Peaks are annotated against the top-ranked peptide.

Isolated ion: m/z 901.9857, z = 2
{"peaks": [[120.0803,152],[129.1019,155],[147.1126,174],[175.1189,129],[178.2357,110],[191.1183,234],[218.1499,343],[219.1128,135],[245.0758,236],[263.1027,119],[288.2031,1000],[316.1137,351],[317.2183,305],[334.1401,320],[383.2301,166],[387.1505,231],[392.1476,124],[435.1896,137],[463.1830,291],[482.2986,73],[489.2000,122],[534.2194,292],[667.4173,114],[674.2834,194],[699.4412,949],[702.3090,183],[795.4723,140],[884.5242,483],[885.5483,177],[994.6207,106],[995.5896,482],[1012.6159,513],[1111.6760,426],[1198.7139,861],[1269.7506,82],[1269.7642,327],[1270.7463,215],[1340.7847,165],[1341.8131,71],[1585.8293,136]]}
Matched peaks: 147.1126 [y1], 218.1499 [y2], 317.2183 [y3], 699.4412 [y7], 1012.6159 [y10], 1111.6760 [y11], 1198.7139 [y12], 1269.7506 [y13], 1340.7847 [y14], 219.1128 [b2], 334.1401 [b3], 463.1830 [b4], 534.2194 [b5], 1585.8293 [b16], 129.1019 [y1-H2O], 995.5896 [y10-NH3], 674.2834 [b7-H2O], 191.1183 [a2], 435.1896 [a4], 245.0758 [internal DE], 263.1027 [internal FD], 316.1137 [internal DEA], 383.2301 [internal PTAI], 387.1505 [internal DEAA], 392.1476 [internal FDE], 482.2986 [internal PTAIV], 120.0803 [imm. F]
Interpretation: AFDEAASVQGKPTAIVAK (99%)
Mods: none
Molecular formula: C80H131N21O26
Intensity explained: 71%
Bonds covered: 11 of 17
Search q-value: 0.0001
Protein: transketolase (LOC113499721, A0A7E5W6G7)
Location: 224-241
Measured neutral mass: 1801.957 Da
Residues the ladder does not order: A1-F2, Q9-K11, P12-I15

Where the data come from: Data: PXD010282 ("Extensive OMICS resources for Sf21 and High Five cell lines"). The study's record names Spodoptera frugiperda and Trichoplusia ni. Experimental condition: strain: High Five; material: cells; extract: tryptic peptides, high pH reversed-phase prefractionated; method: MaxQuant Andromeda peak list, HCD FTMS. Cleaved with trypsin. Charge deconvolution was applied to those fragments whose charge was readable.